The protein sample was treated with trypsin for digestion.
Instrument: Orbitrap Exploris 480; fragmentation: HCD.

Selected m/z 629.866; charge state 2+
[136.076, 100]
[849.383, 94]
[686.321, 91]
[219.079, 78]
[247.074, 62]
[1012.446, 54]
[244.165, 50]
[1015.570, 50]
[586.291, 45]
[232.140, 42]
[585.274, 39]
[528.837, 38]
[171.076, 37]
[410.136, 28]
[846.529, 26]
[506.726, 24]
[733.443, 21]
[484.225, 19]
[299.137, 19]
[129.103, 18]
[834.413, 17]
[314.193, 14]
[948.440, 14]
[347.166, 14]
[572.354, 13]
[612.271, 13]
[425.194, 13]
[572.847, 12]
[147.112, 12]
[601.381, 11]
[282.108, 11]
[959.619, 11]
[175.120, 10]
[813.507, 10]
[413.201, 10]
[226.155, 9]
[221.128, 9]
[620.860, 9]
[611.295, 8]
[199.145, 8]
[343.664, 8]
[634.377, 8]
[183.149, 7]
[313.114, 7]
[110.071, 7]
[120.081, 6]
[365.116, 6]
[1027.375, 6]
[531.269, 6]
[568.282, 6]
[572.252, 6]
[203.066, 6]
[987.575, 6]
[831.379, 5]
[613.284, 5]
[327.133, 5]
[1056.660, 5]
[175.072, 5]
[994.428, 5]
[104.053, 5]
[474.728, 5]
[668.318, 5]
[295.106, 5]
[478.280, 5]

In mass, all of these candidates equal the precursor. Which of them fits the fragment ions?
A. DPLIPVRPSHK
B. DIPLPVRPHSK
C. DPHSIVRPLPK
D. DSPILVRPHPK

D: DSPILVRPHPK.

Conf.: secure
Interpreted peaks:
110.071,imm. H
129.103,y1-H2O
147.112,y1
175.072,a2
203.066,b2
226.155,y2-H2O
244.165,y2
282.108,b3-H2O
413.201,b4
478.280,y4
528.837,y9 2+
572.354,y10 2+
620.860,parent-H2O 2+
634.377,y5
733.443,y6
846.529,y7
959.619,y8
987.575,a9
1015.570,b9
1056.660,y9